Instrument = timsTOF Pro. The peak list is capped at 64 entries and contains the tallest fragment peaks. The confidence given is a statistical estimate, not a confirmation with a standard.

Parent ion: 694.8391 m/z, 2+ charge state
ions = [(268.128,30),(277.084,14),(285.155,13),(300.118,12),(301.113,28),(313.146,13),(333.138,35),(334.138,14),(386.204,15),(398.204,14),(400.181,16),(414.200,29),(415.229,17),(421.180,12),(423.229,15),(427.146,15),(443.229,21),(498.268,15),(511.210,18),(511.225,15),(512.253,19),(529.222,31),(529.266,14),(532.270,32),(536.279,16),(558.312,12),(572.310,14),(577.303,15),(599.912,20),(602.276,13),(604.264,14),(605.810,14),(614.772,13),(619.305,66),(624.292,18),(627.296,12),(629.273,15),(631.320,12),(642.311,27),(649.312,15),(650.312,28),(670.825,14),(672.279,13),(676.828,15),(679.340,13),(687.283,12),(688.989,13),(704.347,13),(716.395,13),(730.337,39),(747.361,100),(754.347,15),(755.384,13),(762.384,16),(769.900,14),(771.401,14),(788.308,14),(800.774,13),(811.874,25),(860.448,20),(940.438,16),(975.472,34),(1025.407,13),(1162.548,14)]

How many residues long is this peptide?
13 residues long.

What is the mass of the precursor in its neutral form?
1387.664 Da, which is the difference m/z − 1.00728 multiplied by 2.

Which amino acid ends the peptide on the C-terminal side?
Alanine, symbol A.

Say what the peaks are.
268.128 b3-H2O | 285.155 VGQ internal | 301.113 GQD internal | 333.138 y3 | 386.204 a4 | 400.181 VGQD internal | 414.200 b4 | 415.229 QSKA internal | 511.210 b5-H2O | 529.222 b5 | 532.270 y5 | 602.276 y6-NH3 | 619.305 y6 | 624.292 b6-H2O | 642.311 b6 | 650.312 b12++ | 730.337 y7-NH3 | 747.361 y7 | 860.448 y8 | 975.472 y9

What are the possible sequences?
EVGQDIQSKAQDA
Assignment confidence: 99%

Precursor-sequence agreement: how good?
Error in ppm: +4.1 (calculated m/z 694.8362).